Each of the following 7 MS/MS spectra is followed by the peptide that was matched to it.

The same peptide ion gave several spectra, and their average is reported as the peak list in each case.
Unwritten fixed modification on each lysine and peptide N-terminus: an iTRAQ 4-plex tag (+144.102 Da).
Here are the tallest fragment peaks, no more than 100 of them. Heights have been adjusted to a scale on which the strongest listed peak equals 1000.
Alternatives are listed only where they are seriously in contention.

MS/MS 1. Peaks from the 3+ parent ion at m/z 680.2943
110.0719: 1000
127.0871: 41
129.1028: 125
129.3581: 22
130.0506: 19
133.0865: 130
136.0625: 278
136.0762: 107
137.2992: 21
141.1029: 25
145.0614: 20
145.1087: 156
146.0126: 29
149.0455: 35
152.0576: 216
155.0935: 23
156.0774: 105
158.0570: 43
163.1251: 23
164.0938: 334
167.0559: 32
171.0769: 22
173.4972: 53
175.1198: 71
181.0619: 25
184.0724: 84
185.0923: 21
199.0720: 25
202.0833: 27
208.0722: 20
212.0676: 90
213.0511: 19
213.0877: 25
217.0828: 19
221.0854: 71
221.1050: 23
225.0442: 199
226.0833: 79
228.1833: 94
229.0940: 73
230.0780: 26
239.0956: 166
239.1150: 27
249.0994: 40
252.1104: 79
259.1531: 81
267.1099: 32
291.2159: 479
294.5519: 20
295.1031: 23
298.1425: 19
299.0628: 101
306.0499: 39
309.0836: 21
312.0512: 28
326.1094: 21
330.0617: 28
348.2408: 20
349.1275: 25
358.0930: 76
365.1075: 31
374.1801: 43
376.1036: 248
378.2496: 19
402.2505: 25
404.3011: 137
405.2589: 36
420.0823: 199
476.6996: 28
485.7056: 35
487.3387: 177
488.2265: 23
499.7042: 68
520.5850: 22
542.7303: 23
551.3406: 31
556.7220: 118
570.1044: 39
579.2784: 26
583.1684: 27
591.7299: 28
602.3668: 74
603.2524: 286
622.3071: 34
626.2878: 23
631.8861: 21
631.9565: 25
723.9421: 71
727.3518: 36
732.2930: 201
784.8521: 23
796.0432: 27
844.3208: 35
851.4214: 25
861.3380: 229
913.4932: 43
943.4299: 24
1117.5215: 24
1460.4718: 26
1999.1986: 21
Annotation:
110.0719,imm(H)
145.1087,whole tag
259.1531,b_1+
291.2159,y_1+
374.1801,b_2+
404.3011,y_2+
487.3387,y_3-CH4SO+
488.2265,b_3+
499.7042,b_7++
551.3406,y_3+
556.7220,b_8++
602.3668,y_4-CH4SO+
603.2524,b_4+
732.2930,b_5+
844.3208,b_6-NH3+
861.3380,b_6+
Possible sequences:
1. NDNDEEHNNM(+15.99)DM(+15.99)IK [near certain]

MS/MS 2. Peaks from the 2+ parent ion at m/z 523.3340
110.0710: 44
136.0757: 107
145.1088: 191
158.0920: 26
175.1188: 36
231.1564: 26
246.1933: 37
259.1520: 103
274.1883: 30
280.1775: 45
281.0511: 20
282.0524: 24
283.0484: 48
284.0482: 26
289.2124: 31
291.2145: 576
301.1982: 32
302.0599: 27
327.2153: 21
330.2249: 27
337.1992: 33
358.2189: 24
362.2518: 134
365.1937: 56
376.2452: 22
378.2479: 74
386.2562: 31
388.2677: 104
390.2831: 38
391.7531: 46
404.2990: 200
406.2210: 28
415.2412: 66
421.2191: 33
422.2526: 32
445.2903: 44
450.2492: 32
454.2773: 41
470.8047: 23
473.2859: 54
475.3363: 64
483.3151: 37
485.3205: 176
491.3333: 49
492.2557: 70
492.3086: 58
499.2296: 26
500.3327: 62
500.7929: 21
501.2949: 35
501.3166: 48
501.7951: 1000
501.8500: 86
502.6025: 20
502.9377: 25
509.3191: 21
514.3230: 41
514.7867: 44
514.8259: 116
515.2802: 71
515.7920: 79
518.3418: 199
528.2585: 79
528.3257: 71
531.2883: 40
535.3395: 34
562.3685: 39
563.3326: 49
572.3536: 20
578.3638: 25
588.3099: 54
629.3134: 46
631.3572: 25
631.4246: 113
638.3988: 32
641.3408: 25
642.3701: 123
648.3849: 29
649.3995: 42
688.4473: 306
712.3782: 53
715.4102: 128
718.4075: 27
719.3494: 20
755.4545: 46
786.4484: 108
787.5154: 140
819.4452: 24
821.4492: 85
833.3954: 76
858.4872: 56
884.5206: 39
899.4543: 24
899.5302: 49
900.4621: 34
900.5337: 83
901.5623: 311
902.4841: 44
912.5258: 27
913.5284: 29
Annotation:
145.1088,whole tag
231.1564,a_1+
259.1520,b_1+
274.1883,y_1-NH3+
291.2145,y_1+
330.2249,a_2+
358.2189,b_2+
404.2990,y_2+
415.2412,b_3+
500.3327,y_3-H2O+
501.3166,y_3-NH3+
514.3230,parent-H2O++
514.8259,parent-NH3++
518.3418,y_3+
528.3257,b_4+
631.4246,y_4+
642.3701,b_5+
688.4473,y_5+
755.4545,b_6+
787.5154,y_6+
Possible sequences:
1. NVGLNIK [near certain]

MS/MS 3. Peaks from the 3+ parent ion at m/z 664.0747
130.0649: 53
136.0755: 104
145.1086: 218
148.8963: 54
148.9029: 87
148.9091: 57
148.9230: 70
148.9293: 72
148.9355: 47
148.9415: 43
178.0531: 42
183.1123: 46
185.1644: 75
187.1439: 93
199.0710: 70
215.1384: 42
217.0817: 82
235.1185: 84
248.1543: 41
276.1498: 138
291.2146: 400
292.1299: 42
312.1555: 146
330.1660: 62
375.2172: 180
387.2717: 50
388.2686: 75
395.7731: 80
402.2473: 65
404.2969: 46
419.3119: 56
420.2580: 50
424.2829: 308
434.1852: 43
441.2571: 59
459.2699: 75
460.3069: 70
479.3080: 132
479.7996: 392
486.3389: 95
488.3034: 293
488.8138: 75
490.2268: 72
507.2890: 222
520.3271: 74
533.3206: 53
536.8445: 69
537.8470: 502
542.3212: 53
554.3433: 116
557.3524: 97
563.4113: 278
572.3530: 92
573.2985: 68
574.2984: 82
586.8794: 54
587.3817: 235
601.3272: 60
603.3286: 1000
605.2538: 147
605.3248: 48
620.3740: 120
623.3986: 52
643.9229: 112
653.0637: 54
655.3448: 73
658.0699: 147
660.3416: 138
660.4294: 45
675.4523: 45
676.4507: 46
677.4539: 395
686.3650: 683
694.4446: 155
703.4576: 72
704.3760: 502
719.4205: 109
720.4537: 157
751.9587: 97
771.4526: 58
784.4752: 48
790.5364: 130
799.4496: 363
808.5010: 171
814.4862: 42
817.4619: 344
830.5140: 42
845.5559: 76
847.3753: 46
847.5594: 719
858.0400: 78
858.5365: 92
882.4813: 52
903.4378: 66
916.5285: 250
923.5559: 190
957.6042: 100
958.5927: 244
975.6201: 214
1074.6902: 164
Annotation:
145.1086,whole tag
187.1439,internal TL-CO
199.0710,internal DT-H2O
215.1384,internal TL
217.0817,internal DT
248.1543,a_1+
276.1498,b_1+
291.2146,y_1+
312.1555,internal LDT-H2O
330.1660,internal LDT
375.2172,b_2+
395.7731,y_4++
424.2829,y_5++
460.3069,a_3+
479.7996,y_6-NH3++
488.3034,b_3+
537.8470,y_7++
557.3524,internal GLNK
563.4113,y_2+
572.3530,y_13+++
587.3817,y_8++
603.3286,b_4+
643.9229,y_9++
658.0699,parent-H2O+++
660.4294,y_3-NH3+
677.4539,y_3+
686.3650,b_5-H2O+
694.4446,y_10++
704.3760,b_5+
751.9587,y_11++
790.5364,y_4+
799.4496,b_6-H2O+
808.5010,y_12++
817.4619,b_6+
847.5594,y_5+
858.0400,y_13++
858.5365,y_13++ 13C
916.5285,b_7+
958.5927,y_6-NH3+
975.6201,y_6+
1074.6902,y_7+
Possible sequences:
1. MVLDTLVVQGLNKK [near certain]

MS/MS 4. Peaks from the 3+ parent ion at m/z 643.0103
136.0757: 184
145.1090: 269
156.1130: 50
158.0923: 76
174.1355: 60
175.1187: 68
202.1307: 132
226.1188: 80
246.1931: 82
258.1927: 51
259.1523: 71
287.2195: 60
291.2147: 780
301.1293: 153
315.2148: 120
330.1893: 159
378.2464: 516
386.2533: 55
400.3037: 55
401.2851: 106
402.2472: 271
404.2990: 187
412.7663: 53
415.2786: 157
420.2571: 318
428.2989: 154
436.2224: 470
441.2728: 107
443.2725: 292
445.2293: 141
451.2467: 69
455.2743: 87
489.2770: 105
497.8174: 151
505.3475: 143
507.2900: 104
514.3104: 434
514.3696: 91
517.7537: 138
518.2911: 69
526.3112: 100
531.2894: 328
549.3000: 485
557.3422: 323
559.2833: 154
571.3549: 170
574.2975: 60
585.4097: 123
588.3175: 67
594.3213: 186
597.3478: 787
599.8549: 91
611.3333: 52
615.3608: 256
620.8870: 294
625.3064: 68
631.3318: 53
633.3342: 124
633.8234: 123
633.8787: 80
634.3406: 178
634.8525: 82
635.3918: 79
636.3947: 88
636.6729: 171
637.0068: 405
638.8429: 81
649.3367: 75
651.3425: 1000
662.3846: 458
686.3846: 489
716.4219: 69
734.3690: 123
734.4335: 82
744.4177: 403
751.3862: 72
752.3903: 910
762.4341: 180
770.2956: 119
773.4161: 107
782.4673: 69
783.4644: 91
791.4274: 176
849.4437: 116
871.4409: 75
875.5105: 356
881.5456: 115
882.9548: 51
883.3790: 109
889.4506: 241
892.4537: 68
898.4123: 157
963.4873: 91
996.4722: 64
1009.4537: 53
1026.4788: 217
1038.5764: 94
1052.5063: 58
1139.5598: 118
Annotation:
136.0757,imm(Y)
145.1090,whole tag
259.1523,b_1+
291.2147,y_1+
301.1293,internal YH
330.1893,b_2+
378.2464,y_2+
415.2786,a_3+
436.2224,y_7-H2O++
443.2725,b_3+
445.2293,y_7++
489.2770,y_3-H2O+
507.2900,y_3+
514.3104,b_4+
517.7537,y_8-H2O++
574.2975,y_9-H2O++
588.3175,b_9++
594.3213,y_4+
597.3478,b_5-H2O+
615.3608,b_5+
633.3342,y_5-H2O+
637.0068,parent-H2O+++
638.8429,b_10++
651.3425,y_5+
744.4177,b_6-H2O+
752.3903,y_6+
871.4409,y_7-H2O+
875.5105,b_7+
889.4506,y_7+
1038.5764,b_8+
1052.5063,y_8+
Possible sequences:
1. NALATFLYHTGSESK [near certain]

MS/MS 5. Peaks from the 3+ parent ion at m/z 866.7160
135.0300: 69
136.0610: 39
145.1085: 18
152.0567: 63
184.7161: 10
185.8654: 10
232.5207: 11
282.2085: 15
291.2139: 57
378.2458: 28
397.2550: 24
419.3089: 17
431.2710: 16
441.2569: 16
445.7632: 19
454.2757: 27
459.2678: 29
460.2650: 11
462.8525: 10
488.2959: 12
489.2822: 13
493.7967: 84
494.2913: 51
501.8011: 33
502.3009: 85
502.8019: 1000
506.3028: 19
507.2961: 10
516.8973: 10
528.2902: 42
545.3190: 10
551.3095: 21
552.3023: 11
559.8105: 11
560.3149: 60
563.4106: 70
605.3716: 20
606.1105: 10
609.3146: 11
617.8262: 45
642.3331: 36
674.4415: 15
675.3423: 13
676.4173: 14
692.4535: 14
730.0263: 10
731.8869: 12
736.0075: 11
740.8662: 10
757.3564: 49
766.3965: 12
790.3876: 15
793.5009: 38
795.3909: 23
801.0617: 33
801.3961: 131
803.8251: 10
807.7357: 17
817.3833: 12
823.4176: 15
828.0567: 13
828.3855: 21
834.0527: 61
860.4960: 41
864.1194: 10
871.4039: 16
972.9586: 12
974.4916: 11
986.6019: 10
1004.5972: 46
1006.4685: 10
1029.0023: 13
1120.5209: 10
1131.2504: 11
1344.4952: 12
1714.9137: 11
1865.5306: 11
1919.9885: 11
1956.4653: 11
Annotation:
145.1085,whole tag
282.2085,y_2++
291.2139,y_1+
397.2550,y_4++
431.2710,a_3+
441.2569,b_3-H2O+
445.7632,y_5-NH3++
454.2757,y_5++
459.2678,b_3+
460.2650,b_3+ 13C
493.7967,y_6-H2O++
494.2913,y_6-NH3++
502.8019,y_6++
528.2902,b_4-H3PO4+
551.3095,y_7-H2O++
560.3149,y_7++
563.4106,y_2+
609.3146,y_8-NH3++
617.8262,y_8++
642.3331,b_5-H3PO4+
674.4415,y_3-H2O+
675.3423,y_9++
692.4535,y_3+
731.8869,y_10++
757.3564,b_6-H3PO4+
766.3965,y_11-H3PO4++
793.5009,y_4+
823.4176,y_12-H3PO4++
834.0527,parent-H3PO4+++
871.4039,b_7-H3PO4+
1004.5972,y_6+
Possible sequences:
1. NSLS(+79.97)NDNS(+79.97)LDDDPNTEKK [very likely]
2. NS(+79.97)LSNDNS(+79.97)LDDDPNTEKK [long shot]
The peaks do not settle the modification site.

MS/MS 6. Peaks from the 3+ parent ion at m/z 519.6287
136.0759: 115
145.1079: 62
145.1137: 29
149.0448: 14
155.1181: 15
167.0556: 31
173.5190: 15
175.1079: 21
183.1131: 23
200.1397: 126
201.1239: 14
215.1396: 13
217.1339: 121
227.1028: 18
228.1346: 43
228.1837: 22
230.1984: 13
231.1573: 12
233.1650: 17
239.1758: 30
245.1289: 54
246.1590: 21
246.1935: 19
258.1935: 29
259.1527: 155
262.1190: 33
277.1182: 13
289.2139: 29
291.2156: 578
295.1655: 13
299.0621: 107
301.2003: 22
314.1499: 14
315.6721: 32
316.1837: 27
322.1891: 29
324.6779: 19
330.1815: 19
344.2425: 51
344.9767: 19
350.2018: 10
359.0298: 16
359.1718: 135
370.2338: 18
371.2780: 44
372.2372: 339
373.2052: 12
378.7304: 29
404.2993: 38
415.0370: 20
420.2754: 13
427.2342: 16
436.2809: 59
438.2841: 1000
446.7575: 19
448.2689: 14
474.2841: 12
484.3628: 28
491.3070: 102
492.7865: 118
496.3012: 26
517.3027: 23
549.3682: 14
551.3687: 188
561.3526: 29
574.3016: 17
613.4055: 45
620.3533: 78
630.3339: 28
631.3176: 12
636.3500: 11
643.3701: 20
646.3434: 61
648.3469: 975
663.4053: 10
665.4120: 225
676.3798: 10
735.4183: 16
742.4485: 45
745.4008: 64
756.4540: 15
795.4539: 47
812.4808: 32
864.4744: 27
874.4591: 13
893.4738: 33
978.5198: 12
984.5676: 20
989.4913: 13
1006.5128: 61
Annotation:
145.1079,whole tag
200.1397,internal NI-CO
217.1339,internal PF-CO
227.1028,internal EP
228.1346,internal NI
231.1573,a_1+
245.1289,internal PF
259.1527,b_1+
262.1190,internal FN
277.1182,internal FE
291.2156,y_1+
344.2425,a_2+
359.1718,internal PFN
372.2372,b_2+
420.2754,y_2-H2O+
438.2841,y_2+
446.7575,y_6-NH3++
491.3070,a_3+
551.3687,y_3+
620.3533,a_4+
630.3339,b_4-H2O+
631.3176,b_4-NH3+
648.3469,b_4+
665.4120,y_4+
745.4008,b_5+
795.4539,y_5-NH3+
812.4808,y_5+
874.4591,b_6-H2O+
978.5198,a_7+
989.4913,b_7-NH3+
1006.5128,b_7+
Possible sequences:
1. NLFEPFNIFK [near certain]

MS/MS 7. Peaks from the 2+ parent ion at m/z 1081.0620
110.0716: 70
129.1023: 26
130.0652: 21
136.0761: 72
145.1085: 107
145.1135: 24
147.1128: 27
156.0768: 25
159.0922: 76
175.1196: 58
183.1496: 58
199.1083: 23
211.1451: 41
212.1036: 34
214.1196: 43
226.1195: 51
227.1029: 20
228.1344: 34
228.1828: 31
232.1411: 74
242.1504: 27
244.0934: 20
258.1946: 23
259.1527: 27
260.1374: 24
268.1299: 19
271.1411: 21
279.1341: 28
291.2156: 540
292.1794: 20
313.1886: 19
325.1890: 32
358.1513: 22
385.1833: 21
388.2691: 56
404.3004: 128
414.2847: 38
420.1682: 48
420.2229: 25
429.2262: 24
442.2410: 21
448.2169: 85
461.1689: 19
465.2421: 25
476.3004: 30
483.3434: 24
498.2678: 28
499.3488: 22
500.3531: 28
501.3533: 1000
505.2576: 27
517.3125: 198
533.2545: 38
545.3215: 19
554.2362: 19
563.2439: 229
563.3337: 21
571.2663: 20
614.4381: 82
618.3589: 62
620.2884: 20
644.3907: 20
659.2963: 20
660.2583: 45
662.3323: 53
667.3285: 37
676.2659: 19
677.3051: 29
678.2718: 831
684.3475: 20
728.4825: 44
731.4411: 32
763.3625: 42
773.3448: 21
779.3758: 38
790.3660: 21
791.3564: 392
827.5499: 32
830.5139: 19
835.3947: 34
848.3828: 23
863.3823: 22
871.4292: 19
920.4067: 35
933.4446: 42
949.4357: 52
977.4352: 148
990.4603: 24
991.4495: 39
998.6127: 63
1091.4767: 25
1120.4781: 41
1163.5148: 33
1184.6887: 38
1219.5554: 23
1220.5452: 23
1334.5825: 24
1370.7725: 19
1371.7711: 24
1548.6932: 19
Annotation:
145.1085,whole tag
159.0922,imm(W)
183.1496,internal IP-CO
211.1451,internal IP
214.1196,internal NV
228.1344,internal NI
232.1411,b_1+
271.1411,internal GNV
291.2156,y_1+
325.1890,internal NIP
358.1513,internal WGN
385.1833,internal GNVN
404.3004,y_2+
420.2229,a_3+
448.2169,b_3+
483.3434,y_3-H2O+
501.3533,y_3+
563.2439,b_4+
614.4381,y_4+
660.2583,b_5-H2O+
678.2718,b_5+
728.4825,y_5+
763.3625,a_6+
773.3448,b_6-H2O+
791.3564,b_6+
827.5499,y_6+
949.4357,a_7+
977.4352,b_7+
998.6127,y_8+
1163.5148,b_8+
1184.6887,y_9+
1220.5452,b_9+
1334.5825,b_10+
1370.7725,y_10+
1371.7711,y_10+ 13C
Possible sequences:
1. SSEDDIWWGNVNIPIK [near certain]

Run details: Sample: Plasmodium falciparum. MS/MS fragmentation: HCD.